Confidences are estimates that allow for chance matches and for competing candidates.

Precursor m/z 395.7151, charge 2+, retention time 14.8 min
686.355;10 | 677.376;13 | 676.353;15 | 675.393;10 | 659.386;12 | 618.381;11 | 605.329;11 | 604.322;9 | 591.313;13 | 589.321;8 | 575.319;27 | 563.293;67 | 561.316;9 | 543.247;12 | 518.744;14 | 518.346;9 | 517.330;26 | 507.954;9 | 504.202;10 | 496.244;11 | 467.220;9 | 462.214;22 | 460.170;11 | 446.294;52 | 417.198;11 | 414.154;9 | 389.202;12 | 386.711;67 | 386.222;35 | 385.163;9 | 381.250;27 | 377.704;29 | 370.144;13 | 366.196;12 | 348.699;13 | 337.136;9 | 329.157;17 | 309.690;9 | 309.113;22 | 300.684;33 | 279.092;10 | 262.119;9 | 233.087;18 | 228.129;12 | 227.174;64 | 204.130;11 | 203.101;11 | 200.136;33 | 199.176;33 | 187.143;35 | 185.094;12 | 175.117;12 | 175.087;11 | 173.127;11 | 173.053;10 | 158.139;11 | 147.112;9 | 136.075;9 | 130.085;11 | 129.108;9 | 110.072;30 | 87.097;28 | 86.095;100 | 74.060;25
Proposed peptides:
1. DGTASVIK: high
Calculated monoisotopic mass: 789.4232 Da; Error: -9.6 ppm; Share of listed intensity explained: 30%; Backbone bonds with an ion: 5 of 7; Source protein: Pyruvate kinase (L484_002343, W9RZ26); Residues: 494-501; Observed mass: 789.416 Da
Fragment matches: 74.060 is Imm-T, 86.095 is Imm-L/I, 130.085 is y1-NH3, 147.112 is y1, 173.053 is b2, 300.684 is y6-H2O^2+, 309.690 is y6^2+, 386.711 is parent-H2O^2+, 414.154 is b5-H2O, 446.294 is y4, 517.330 is y5, 618.381 is y6, 675.393 is y7

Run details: Species: Morus alba. Recorded for this sample: material: suspension culture cells; extract: total protein, phenol extraction, tryptic digest. Digest: trypsin. How were the spectra acquired? On 6550 iFunnel Q-TOF LC/MS, using CID.